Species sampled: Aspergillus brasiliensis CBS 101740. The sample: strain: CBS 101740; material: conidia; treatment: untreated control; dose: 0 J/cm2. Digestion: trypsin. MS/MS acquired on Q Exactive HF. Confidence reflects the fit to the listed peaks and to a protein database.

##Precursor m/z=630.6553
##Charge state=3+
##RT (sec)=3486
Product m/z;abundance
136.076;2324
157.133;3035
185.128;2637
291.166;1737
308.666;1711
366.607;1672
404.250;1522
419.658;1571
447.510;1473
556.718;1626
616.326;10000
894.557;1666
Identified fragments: 291.166 = y_3 +SGK | 404.250 = y_4 +L | 616.326 = y_6 +PD | 308.666 = y_6++ | 185.128 = b_2 +LA | 157.133 = a_2
Rank 1: LAEQKFDLDDVPDLSGK (confidence 0.90)
Chemical formula: C83H132N20O30; Monoisotopic mass: 1888.9418 Da; Matched intensity: 67%; Protein match: Retinol dehydrogenase 12 (ASPBRDRAFT_162852, A0A1L9U648); Residues: 19-35; Order taken from the database: L1-A2, E3-V11, P12-D13, S15-K17